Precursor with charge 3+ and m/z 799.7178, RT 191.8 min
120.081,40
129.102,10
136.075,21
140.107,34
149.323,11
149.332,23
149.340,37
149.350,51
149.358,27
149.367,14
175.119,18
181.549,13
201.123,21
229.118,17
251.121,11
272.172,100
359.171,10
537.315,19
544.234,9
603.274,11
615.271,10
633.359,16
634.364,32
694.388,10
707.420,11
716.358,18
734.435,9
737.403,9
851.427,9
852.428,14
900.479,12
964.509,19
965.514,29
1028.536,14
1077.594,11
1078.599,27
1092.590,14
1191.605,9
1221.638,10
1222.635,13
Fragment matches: 175.119 -> y1 +R | 272.172 -> y2 +P | 603.274 -> y5 +ESD | 716.358 -> y6 +L | 900.479 -> y7 +K(+56.03) | 1028.536 -> y8 +Q | 1191.605 -> y9 +Y | 251.121 -> a2 | 359.171 -> internal NPF | 120.081 -> imm(F) | 136.075 -> imm(Y)
Interpretation: FMNPFNMPNLYQK(+56.03)LESDPR (confidence 0.40)

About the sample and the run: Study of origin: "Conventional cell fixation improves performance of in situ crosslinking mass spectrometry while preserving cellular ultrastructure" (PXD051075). Species listed for the study: Escherichia coli and Homo sapiens. Recorded for this sample: strain: A549; material: cells; treatment: no fixation; dose: 1 mM labeling reagent; time: 30 min labeling; medium: Ham's F-12K with 10% FBS. Enzyme: trypsin. For these measurements the instrument was Orbitrap Eclipse and fragmentation was done by HCD.